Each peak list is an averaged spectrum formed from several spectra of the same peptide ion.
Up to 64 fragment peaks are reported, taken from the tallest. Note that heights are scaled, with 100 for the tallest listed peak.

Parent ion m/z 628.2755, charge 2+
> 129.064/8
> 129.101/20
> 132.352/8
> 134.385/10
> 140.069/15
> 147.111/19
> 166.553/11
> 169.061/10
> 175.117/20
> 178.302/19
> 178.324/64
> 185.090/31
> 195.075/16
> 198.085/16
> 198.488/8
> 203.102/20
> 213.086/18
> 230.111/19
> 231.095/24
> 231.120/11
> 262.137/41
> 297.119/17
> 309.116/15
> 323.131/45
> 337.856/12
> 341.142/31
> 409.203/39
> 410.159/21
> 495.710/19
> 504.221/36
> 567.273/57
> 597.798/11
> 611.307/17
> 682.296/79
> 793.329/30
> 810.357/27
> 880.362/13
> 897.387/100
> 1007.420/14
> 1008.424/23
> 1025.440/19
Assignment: ETQSQDGTFDK [99%]
Protein's organism: Escherichia coli
Peak identities:
m/z 129.101: y1-H2O
m/z 147.111: y1
m/z 203.102: a2
m/z 213.086: b2-H2O
m/z 230.111: int(TQ)
m/z 231.095: b2
m/z 262.137: y2
m/z 341.142: b3-H2O
m/z 409.203: y3
m/z 504.221: y9-H2O++
m/z 567.273: y5
m/z 682.296: y6
m/z 793.329: y7-NH3
m/z 810.357: y7
m/z 880.362: y8-NH3
m/z 897.387: y8
m/z 1007.420: y9-H2O
m/z 1008.424: y9-NH3
m/z 1025.440: y9

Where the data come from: Sample organism: Escherichia coli. Acquired with HCD fragmentation.